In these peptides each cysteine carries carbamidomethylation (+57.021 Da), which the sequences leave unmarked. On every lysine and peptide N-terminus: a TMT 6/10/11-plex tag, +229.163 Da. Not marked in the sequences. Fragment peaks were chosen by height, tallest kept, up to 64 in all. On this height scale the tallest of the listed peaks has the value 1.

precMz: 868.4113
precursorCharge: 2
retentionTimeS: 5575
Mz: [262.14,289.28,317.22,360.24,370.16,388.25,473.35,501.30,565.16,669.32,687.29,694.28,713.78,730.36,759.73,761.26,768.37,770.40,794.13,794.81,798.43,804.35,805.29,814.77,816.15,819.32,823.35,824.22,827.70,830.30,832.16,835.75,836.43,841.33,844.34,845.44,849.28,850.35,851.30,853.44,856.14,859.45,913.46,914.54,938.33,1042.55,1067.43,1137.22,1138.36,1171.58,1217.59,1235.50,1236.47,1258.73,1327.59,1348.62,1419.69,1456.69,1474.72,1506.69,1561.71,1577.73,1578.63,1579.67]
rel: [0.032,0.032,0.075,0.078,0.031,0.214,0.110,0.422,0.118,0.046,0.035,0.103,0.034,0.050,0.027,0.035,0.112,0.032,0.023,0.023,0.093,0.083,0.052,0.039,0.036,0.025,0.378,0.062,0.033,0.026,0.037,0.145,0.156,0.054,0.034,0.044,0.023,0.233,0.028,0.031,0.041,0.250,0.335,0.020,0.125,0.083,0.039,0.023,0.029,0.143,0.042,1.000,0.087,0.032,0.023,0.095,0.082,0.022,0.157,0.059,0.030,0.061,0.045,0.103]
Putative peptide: SALPAEDEESSESR
Assignment confidence: 99%
Modifications: only the fixed ones
Elemental formula: C67[13C]4H115N18[15N]O31
Calculated monoisotopic mass: 1734.8111 Da
Intensity explained: 72%
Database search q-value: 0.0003
Taxon: Rattus norvegicus
Observed mass: 1734.808 Da
Stretches of unproven order: S11-E12
Assignments: y11 = 1235.50, b3 = 501.30, y7 = 823.35, b7 = 913.46, parent-18^2+ = 859.45, b2 = 388.25, b12 = 1474.72, b9 = 1171.58, y8 = 938.33, y5 = 565.16, a3 = 473.35, y6 = 694.28, y12 = 1348.62, b6 = 798.43, y11 isotope = 1236.47, b8 = 1042.55, y13 = 1419.69, a2 = 360.24, b1 = 317.22, y7 isotope = 824.22, b5 = 669.32, y11-18 = 1217.59, y9 = 1067.43, y2 = 262.14, a1 = 289.28, a6 = 770.40, b10 = 1258.73, b2-18 = 370.16, b13 = 1561.71, y10 = 1138.36, b11-18 = 1327.59, b12-18 = 1456.69, b7 isotope = 914.54

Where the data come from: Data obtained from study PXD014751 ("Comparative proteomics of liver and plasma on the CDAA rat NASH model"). The origin of the sample is Rattus norvegicus. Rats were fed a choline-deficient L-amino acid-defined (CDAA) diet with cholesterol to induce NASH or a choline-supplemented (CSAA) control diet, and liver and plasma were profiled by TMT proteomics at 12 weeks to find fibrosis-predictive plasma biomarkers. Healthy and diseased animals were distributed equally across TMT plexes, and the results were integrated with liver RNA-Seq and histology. Conditions of this sample: strain: Han Wistar (RjHan:WI); time: 12 weeks on diet; diet: CDAA and CSAA animals mixed in one TMT plex. The proteins had been digested by trypsin. Fragmentation: CID; instrument: Orbitrap Fusion Lumos. Fragment masses are of low resolution, good to about 0.5 m/z.